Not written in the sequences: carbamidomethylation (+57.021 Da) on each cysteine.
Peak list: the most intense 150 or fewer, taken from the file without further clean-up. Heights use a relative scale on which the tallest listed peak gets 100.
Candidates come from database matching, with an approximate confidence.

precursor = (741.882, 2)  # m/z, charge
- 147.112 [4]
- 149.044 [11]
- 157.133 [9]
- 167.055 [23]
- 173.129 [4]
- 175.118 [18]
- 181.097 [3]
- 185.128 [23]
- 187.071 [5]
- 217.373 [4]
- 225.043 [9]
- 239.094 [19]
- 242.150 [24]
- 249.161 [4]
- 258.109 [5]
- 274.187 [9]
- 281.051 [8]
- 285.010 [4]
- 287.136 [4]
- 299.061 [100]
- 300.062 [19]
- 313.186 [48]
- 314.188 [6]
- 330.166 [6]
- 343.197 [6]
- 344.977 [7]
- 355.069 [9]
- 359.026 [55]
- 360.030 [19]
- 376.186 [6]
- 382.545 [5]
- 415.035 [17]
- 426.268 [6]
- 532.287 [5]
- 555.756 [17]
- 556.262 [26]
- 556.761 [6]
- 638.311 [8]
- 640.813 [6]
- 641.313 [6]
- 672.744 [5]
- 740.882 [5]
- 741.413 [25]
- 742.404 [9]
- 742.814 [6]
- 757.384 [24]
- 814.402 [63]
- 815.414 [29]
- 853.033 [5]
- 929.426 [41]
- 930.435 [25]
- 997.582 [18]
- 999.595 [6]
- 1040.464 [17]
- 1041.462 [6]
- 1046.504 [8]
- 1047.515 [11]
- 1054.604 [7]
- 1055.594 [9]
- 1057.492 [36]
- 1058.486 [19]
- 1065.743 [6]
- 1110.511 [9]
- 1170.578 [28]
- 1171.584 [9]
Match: LAQLQDGPEQEVR
Confidence in the match: secure
Formula: C62H103N19O23 | Calculated monoisotopic mass: 1481.7474 Da | Explained intensity: 41% | Organism: Bdellovibrio bacteriovorus | Neutral mass: 1481.749 Da
Annotated peaks: 814.40 y7+, 313.19 b3+, 929.43 y8+, 1057.49 y9+, 1170.58 y10+, 930.44 y8+ M+1, 757.38 y6+, 242.15 int. QL, 185.13 b2+, 175.12 y1+, 1040.46 y9-NH3+, 1171.58 y10+ M+1, 274.19 y2+, 157.13 a2+, 1041.46 y9-NH3+ M+1, 640.81 y11-H2O++, 314.19 b3+ M+1, 426.27 b4+, 641.31 y11-H2O++ M+1, 258.11 int. EQ

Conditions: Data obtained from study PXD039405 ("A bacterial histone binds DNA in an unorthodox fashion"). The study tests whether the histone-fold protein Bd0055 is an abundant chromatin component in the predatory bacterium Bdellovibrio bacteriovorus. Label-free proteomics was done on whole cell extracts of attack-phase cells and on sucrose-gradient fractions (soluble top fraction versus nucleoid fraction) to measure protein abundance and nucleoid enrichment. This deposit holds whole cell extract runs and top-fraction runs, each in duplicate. Sample details: organism: Bdellovibrio bacteriovorus; material: cells; extract: whole cell extract; method: Q Exactive, HCD, 120 min gradient. Proteolysis was carried out with trypsin. MS/MS fragmentation: HCD.